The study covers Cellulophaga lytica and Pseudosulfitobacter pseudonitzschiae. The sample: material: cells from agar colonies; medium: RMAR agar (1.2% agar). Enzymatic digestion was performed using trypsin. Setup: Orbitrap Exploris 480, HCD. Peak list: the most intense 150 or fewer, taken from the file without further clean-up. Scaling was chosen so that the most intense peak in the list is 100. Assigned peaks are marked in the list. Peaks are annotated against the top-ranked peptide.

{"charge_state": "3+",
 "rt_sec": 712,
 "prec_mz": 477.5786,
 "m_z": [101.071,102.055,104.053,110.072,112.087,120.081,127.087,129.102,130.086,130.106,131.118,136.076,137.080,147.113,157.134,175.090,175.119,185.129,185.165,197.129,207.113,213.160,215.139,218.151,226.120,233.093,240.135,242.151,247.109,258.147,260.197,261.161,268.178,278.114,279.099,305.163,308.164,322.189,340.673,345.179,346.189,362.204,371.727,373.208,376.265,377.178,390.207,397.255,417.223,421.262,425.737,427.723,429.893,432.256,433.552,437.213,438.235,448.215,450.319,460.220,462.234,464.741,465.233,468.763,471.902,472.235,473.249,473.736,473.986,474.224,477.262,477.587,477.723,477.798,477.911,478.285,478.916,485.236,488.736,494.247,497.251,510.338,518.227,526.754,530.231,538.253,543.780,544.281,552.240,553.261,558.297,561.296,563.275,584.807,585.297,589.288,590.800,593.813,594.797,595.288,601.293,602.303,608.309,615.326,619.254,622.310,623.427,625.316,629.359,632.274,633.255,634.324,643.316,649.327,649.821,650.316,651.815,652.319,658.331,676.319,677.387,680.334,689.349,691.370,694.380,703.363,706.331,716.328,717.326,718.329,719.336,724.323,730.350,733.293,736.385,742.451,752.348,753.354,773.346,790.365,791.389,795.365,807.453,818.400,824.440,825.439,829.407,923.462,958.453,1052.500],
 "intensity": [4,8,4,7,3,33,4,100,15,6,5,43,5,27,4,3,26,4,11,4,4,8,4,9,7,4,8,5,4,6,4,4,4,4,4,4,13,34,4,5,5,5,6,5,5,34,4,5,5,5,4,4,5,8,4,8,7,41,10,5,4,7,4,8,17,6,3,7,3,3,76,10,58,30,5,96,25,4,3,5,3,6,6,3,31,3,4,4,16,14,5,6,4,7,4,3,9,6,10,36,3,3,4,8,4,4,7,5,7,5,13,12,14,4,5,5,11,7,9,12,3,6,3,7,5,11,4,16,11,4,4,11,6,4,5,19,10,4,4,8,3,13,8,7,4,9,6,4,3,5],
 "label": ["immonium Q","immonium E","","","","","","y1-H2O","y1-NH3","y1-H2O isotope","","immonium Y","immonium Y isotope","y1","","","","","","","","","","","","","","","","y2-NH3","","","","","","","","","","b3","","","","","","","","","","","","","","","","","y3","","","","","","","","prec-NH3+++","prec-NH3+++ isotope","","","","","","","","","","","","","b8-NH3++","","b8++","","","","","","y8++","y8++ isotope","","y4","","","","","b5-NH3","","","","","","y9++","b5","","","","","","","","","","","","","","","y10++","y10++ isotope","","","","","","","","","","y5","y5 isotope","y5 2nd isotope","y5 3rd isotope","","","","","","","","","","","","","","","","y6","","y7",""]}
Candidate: KTDKELYDYQK (0.99)
Monoisotopic mass: 1429.7089 Da
Precursor error: +3.5 ppm
Share of listed intensity explained: 23%
Bond coverage: 9 of 10
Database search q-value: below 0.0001
Precursor neutral mass: 1429.714 Da
Residues whose order the peaks leave open: Y9-Q10